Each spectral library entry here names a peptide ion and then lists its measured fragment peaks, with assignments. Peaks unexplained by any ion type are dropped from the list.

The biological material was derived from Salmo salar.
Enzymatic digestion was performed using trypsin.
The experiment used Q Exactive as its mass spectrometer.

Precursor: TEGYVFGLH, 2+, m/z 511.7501
156.077 999 y1
203.102 963 a2
231.097 439 b2
269.160 175 y2
288.119 194 b3
304.165 125 internal-VFG
320.161 63 internal-GYV
326.182 272 y3
455.237 55 y4-H2O
473.250 404 y4
572.320 133 y5
735.378 38 y6
792.403 128 y7
903.429 14 y8-H2O
Reliability: confident, 99%

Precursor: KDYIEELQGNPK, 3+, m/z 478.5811
226.119 361 b2-H2O
244.166 999 y2
407.192 234 b3
415.229 779 y4
520.277 432 b4
526.263 779 y5-NH3
543.295 528 y5
649.320 224 b5
656.373 141 y6
778.360 477 b6
Reliability: confident, 99%

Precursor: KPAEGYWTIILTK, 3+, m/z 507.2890
159.091 999 immonium W
187.144 338 internal-TI-CO
199.180 216 internal-II-CO
215.139 372 internal-TI
227.175 225 internal-II
248.160 644 y2
298.140 176 internal-PAE
328.223 268 internal-TII
343.233 68 y3-H2O
355.161 47 internal-PAEG
361.244 395 y3
465.247 74 b5-H2O
474.330 488 y4
483.259 186 b5
518.223 185 internal-PAEGY
587.410 312 y5
628.307 72 b6-H2O
646.317 594 b6
688.459 380 y6
915.431 73 b8-H2O
Reliability: confident, 99%